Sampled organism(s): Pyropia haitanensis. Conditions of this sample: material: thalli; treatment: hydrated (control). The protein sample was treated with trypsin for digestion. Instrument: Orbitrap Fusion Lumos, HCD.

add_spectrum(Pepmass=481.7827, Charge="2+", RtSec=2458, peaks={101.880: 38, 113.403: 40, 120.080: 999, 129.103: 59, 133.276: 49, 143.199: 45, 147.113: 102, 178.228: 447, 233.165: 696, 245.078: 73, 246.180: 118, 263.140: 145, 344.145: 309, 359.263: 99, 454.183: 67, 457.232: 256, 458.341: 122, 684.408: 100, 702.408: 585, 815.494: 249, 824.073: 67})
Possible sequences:
1) FLEDVLVK (secure, 99%)
PTMs: none | Calculated monoisotopic mass: 961.5484 Da | Precursor error: +2.5 ppm | Intensity explained: 81% | Precursor neutral mass: 961.551 Da
Peak identities:
y1+ 147.11
y2+ 246.18
y3+ 359.26
y4+ 458.34
y6+ 702.41
y7+ 815.49
y1-H2O+ 129.10
y6-H2O+ 684.41
a2+ 233.17
ED internal 245.08
EDV internal 344.15
LEDV internal 457.23
immonium F 120.08